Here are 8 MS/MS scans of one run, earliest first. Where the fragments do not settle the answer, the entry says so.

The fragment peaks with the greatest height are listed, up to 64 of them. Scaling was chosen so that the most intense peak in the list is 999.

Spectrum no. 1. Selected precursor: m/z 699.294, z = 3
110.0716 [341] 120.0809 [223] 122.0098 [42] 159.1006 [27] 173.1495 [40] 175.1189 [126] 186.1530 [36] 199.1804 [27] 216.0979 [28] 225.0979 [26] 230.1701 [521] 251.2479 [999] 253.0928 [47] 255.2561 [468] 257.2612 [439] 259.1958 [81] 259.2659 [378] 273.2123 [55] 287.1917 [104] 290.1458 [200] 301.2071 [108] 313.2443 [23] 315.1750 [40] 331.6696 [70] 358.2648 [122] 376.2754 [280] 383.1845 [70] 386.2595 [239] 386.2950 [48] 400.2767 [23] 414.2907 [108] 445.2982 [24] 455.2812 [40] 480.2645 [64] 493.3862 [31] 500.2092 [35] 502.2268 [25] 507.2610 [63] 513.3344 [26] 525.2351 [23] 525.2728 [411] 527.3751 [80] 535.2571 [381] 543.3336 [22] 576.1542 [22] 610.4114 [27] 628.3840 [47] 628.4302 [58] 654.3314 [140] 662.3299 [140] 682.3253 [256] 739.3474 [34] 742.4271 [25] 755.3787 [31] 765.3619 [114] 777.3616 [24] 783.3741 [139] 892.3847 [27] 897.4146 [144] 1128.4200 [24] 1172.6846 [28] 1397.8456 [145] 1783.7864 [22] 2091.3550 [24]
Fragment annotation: y1 at 376.2754, y2 at 525.2728, y3 at 662.3299, y3++ at 331.6696, y4 at 777.3616, y5 at 892.3847, y7 at 1128.4200, b1 at 287.1917, b2 at 386.2595, b3 at 535.2571, b4 at 682.3253, b5 at 783.3741, b6 at 897.4146, b5-H2O at 765.3619, a1 at 259.1958, a2 at 358.2648, a3 at 507.2610, a4 at 654.3314, a5 at 755.3787, imm(H) at 110.0716, imm(F) at 120.0809, cleaved tag at 230.1701
Peptide call: [+229.1629]-GVC[+45.9877]FTNASC[+45.9877]DDHC[+45.9877]K[+229.1629] (probable)
Neutral mass: 2094.860 Da

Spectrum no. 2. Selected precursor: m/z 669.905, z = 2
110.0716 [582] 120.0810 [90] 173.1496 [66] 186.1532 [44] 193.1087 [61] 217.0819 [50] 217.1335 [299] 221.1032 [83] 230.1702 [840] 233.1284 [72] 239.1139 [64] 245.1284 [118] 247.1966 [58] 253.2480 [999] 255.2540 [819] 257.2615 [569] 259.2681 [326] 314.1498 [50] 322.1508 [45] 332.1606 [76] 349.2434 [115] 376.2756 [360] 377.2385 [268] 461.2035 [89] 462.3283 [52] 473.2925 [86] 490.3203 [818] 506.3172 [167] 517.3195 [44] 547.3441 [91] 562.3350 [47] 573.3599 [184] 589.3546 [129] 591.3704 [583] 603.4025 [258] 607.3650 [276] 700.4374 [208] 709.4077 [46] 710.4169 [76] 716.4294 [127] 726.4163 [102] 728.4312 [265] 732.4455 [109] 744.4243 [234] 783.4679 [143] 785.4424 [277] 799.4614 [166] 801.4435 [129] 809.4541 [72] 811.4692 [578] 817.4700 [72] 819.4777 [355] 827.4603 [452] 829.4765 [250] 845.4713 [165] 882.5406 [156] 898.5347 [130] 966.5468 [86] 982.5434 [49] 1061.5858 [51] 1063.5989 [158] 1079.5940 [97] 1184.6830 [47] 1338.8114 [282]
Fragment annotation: y1 at 376.2756, y3 at 562.3350, y4 at 709.4077, b3 at 517.3195, precursor at 1338.8114, imm(F) at 120.0810, cleaved tag at 230.1702
Peptide call: [TMT6plex]-SLSLFGEK[TMT6plex] (favoured)
Neutral mass: 1337.795 Da

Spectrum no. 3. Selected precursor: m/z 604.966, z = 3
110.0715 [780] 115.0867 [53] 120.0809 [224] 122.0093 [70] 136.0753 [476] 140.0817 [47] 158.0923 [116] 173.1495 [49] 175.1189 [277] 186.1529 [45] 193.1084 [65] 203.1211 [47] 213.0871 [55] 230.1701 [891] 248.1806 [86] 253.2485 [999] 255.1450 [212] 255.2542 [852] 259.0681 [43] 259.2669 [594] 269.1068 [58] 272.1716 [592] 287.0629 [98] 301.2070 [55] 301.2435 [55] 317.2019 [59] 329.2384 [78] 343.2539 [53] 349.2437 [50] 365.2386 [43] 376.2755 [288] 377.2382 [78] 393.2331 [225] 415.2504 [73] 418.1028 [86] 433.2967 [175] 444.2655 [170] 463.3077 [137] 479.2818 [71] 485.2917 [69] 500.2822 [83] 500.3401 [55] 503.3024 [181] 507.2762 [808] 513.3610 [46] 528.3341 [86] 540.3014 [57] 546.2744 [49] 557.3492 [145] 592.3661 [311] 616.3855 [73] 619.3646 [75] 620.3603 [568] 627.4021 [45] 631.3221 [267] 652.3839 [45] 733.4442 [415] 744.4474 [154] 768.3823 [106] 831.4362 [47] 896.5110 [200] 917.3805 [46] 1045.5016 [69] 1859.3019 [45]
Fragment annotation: y1 at 175.1189, y2 at 272.1716, y4 at 500.2822, y5 at 631.3221, y6 at 768.3823, y7 at 917.3805, b1 at 393.2331, b2 at 507.2762, b3 at 620.3603, b4 at 733.4442, b5 at 896.5110, b6 at 1045.5016, y1-NH3 at 158.0923, y2-NH3 at 255.1450, a1 at 365.2386, a2 at 479.2818, a3 at 592.3661, int. C[+45.9877]H-CO at 259.0681, int. HM at 269.1068, int. C[+45.9877]H at 287.0629, int. C[+45.9877]HM at 418.1028, imm(H) at 110.0715, imm(Y) at 136.0753, cleaved tag at 230.1701
Peptide call: [+229.1629]-YNILYC[+45.9877]HMVEPR (favoured) or [+229.1629]-YNLLYC[+45.9877]HMVEPR (outside chance)
Neutral mass: 1811.876 Da

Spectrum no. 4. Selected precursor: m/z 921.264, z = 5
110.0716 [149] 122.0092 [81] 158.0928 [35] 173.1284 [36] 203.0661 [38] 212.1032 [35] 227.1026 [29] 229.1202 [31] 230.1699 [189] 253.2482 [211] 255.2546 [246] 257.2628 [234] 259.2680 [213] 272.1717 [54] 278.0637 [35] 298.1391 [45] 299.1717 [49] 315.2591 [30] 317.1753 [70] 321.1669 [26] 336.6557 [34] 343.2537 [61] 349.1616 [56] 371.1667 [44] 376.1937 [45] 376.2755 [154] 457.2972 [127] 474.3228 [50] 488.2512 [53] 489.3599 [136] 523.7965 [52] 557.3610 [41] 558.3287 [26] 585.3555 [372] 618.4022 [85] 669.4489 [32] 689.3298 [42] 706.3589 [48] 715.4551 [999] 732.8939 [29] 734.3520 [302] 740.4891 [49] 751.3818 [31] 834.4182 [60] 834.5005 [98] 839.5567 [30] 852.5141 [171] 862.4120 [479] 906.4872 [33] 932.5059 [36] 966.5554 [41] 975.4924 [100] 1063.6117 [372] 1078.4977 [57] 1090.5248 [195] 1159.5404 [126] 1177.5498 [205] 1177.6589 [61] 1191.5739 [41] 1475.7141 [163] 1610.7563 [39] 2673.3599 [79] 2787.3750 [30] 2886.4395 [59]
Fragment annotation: y1 at 376.2755, y2 at 489.3599, y3 at 618.4022, y4 at 715.4551, y5 at 852.5141, y6 at 966.5554, y7 at 1063.6117, y8 at 1177.6589, y10++ at 732.8939, y21 at 2673.3599, b1 at 343.2537, b2 at 457.2972, b3 at 585.3555, b4 at 734.3520, b5 at 862.4120, b6 at 975.4924, b7 at 1090.5248, b8 at 1177.5498, b11 at 1475.7141, y5-H2O at 834.5005, y7-NH3++ at 523.7965, b8-H2O at 1159.5404, a1 at 315.2591, a3 at 557.3610, a4 at 706.3589, a5 at 834.4182, int. DS at 203.0661, int. NP at 212.1032, int. EP at 227.1026, int. LD at 229.1202, int. QC[+45.9877] at 278.0637, int. INA at 299.1717, int. PNH at 349.1616, imm(H) at 110.0716, cleaved tag at 230.1699
Peptide call: [+229.1629]-LNQC[+45.9877]QLDSINALEPDHRVESEAGLTETWNPNHPELK[+229.1629] (probable)
Neutral mass: 4601.284 Da

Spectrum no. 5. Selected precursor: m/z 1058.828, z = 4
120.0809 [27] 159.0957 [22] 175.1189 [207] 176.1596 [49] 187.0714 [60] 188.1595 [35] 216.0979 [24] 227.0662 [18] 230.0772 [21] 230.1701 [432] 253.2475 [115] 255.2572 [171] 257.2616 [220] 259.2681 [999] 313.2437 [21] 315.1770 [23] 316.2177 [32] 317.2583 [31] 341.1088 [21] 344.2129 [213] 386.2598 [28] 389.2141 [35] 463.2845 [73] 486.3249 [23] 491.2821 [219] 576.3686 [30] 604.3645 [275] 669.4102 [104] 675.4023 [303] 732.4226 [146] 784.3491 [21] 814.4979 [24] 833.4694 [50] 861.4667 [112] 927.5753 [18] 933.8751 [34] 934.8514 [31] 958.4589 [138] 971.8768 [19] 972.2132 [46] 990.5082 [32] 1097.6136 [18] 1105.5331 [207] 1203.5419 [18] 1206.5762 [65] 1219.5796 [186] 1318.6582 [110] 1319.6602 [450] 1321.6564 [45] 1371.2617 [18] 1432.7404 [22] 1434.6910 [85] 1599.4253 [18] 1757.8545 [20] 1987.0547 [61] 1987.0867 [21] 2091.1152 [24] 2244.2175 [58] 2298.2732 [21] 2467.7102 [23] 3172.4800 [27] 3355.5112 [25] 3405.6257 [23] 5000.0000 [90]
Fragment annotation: y1 at 175.1189, y3 at 389.2141, y9 at 958.4589, y11 at 1206.5762, y12 at 1319.6602, y13 at 1434.6910, y22+++ at 972.2132, b1 at 344.2129, b2 at 491.2821, b3 at 604.3645, b4 at 675.4023, b5 at 732.4226, b6 at 861.4667, b7 at 990.5082, b8 at 1105.5331, b9 at 1219.5796, b10 at 1318.6582, b20+++ at 971.8768, a1 at 316.2177, a2 at 463.2845, a3 at 576.3686, a6 at 833.4694, int. GE at 187.0714, int. SQ at 216.0979, int. DN at 230.0772, int. QK[TMT6plex] at 486.3249, int. PVK[TMT6plex]D at 669.4102, imm(F) at 120.0809, cleaved tag at 230.1701
Peptide call: [TMT6plex]-NFLAGEEDNVISQIQK[TMT6plex]PVK[TMT6plex]DLTFPGSAQEVDR (secure)
Calculated mass: 4231.2733 Da
Neutral mass: 4231.283 Da

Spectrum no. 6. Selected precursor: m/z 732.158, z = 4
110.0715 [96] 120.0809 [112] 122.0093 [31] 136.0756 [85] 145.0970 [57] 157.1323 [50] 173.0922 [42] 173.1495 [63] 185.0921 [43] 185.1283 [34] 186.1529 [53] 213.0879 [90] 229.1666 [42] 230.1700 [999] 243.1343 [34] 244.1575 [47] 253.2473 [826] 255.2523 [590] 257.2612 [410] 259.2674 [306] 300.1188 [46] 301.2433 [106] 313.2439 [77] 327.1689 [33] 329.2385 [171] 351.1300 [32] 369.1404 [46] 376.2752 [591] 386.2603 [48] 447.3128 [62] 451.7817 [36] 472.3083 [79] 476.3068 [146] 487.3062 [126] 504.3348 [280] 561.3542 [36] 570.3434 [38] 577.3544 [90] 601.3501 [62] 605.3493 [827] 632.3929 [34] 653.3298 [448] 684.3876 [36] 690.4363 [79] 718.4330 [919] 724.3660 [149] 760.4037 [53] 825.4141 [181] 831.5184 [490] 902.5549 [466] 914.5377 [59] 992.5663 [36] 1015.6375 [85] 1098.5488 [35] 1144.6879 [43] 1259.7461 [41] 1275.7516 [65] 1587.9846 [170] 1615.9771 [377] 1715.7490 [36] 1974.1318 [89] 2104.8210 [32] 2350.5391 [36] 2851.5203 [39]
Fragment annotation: y1 at 376.2752, y2 at 504.3348, y3 at 653.3298, y3++ at 327.1689, y4 at 724.3660, y5 at 825.4141, y8 at 1098.5488, b1 at 329.2385, b2 at 476.3068, b3 at 605.3493, b4 at 718.4330, b5 at 831.5184, b6 at 902.5549, b7 at 1015.6375, b8 at 1144.6879, b10 at 1615.9771, b12++ at 914.5377, y2-NH3 at 487.3062, y2-NH3++ at 244.1575, b14-H2O++ at 992.5663, a1 at 301.2433, a3 at 577.3544, a4 at 690.4363, a10 at 1587.9846, int. TA-CO at 145.0970, int. LA-CO at 157.1323, int. TA at 173.0922, int. PD-CO at 185.0921, int. LA at 185.1283, int. PD at 213.0879, int. EI at 243.1343, int. PDS at 300.1188, int. NK[+229.1629] at 472.3083, int. K[+229.1629]PD at 570.3434, int. ENK[+229.1629] at 601.3501, int. NK[+229.1629]PD at 684.3876, imm(F) at 120.0809, cleaved tag at 230.1700
Peptide call: [+229.1629]-VFEILALENK[+229.1629]PDSSVTAC[+45.9877]QK[+229.1629] (probable)
Neutral mass: 2924.603 Da

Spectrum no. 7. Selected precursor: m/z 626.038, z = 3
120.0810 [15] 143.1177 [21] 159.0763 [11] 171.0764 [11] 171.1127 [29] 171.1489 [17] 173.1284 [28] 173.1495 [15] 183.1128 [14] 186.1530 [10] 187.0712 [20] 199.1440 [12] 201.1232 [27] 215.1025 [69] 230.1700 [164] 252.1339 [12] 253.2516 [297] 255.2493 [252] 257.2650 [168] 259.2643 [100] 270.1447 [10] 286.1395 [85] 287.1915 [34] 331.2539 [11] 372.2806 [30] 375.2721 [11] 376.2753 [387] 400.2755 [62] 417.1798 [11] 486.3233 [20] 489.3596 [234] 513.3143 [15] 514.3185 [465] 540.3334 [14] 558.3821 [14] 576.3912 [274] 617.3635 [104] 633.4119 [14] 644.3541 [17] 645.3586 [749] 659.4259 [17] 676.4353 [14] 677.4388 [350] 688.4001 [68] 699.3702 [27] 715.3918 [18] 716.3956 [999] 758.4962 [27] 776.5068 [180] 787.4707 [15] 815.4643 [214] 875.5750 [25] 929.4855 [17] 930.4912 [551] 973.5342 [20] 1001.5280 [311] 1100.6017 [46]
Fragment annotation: y1 at 376.2753, y2 at 489.3596, y3 at 576.3912, y4 at 677.4388, y5 at 776.5068, y6 at 875.5750, b1 at 287.1915, b2 at 400.2755, b3 at 514.3185, b4 at 645.3586, b5 at 716.3956, b6 at 815.4643, b7 at 930.4912, b8 at 1001.5280, b9 at 1100.6017, y3-H2O at 558.3821, y4-H2O at 659.4259, y5-H2O at 758.4962, b5-NH3 at 699.3702, a2 at 372.2806, a3 at 486.3233, a4 at 617.3635, a5 at 688.4001, a6 at 787.4707, a8 at 973.5342, int. AV-CO at 143.1177, int. DA-CO at 159.0763, int. AV at 171.1127, int. VV-CO at 171.1489, int. VT-CO at 173.1284, int. VT-H2O at 183.1128, int. DA at 187.0712, int. VV at 199.1440, int. VT at 201.1232, int. VD at 215.1025, int. AVD at 286.1395, int. MAVD at 417.1798, cleaved tag at 230.1700
Peptide call: [TMT6plex]-GINMAVDAVVTSLK[TMT6plex] (secure)
Calculated mass: 1875.0905 Da
Neutral mass: 1875.092 Da

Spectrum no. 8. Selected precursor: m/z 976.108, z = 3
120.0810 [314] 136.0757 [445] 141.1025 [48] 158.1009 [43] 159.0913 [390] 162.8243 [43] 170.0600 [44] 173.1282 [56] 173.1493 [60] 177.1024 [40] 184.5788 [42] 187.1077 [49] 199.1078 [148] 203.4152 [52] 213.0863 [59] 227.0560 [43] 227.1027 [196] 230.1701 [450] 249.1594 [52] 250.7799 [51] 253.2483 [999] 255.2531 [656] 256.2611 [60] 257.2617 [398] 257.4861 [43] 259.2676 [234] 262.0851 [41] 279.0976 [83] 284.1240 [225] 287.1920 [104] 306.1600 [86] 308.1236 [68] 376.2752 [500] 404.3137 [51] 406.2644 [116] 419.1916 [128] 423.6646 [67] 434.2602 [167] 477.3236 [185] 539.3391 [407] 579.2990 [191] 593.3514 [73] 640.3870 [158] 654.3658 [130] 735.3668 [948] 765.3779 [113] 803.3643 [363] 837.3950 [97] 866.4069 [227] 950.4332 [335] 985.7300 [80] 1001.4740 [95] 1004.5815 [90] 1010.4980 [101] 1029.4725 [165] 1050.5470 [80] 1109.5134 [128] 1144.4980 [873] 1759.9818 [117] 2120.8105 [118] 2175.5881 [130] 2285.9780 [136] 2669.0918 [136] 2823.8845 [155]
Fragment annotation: y1 at 376.2752, y2 at 539.3391, y3 at 654.3658, y4 at 803.3643, y5 at 950.4332, b1 at 287.1920, b2 at 434.2602, b4 at 735.3668, b5 at 866.4069, b6 at 1029.4725, b7 at 1144.4980, a2 at 406.2644, a6 at 1001.4740, int. PE-CO at 199.1078, int. DP at 213.0863, int. PE at 227.1027, int. YD at 279.0976, int. PEG at 284.1240, int. GYS at 308.1236, imm(F) at 120.0810, imm(Y) at 136.0757, imm(W) at 159.0913, cleaved tag at 230.1701
Peptide call: [+229.1629]-GFWDMYDPEGYSLWFC[+45.9877]DYK[+229.1629] (probable)
Neutral mass: 2925.302 Da

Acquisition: Sample from Lathyrus oleraceus subsp. oleraceus. Sample conditions: material: seed protein isolate. Proteolysis: trypsin. Instrument | Q Exactive.